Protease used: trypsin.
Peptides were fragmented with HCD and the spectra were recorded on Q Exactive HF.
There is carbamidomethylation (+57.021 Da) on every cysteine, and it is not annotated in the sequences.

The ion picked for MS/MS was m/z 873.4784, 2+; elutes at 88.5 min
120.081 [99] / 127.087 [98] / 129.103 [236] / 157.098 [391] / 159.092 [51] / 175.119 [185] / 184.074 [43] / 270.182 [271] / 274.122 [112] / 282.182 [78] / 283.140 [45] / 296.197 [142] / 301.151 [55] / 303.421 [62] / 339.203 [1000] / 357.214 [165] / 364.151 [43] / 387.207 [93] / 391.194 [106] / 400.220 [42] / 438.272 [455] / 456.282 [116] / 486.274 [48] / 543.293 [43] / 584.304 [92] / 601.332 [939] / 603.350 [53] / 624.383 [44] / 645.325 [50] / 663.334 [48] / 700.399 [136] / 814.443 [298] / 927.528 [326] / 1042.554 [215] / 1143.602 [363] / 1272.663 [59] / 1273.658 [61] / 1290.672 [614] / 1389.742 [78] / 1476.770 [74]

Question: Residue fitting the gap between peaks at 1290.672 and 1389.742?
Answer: With a residue mass of 99.068, valine (V) matches the gap of 99.070.

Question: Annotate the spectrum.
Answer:
- 120.081: imm. F
- 129.103: a1
- 157.098: b1
- 175.119: y1
- 270.182: b2
- 339.203: b3-H2O
- 357.214: b3
- 364.151: int(FTD)
- 391.194: y3
- 438.272: b4-H2O
- 456.282: b4
- 584.304: y5-NH3
- 601.332: y5
- 603.350: b5
- 700.399: y6
- 814.443: y7
- 927.528: y8
- 1042.554: y9
- 1143.602: y10
- 1272.663: y11-H2O
- 1273.658: y11-H2O M+1
- 1290.672: y11
- 1389.742: y12
- 1476.770: y13

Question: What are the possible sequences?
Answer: [Carbamyl]-ILSVFTDINVPISER
ID confidence: 90%

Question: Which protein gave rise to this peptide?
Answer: Na+-translocating membrane potential-generating system MpsC domain-containing protein (NITINOP_0836, A0A0S4KMZ9), residues 85 to 99.

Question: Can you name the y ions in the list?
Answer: y1, y3, y5, y6, y7, y8, y9, y10, y11, y12 and y13.

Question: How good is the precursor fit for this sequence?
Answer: Theoretical m/z 873.4753; mass error +3.6 ppm.

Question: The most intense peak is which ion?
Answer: The peak at m/z 339.203 is b3-H2O: the first 3 residues (ILS), charge 1+ after loss of water.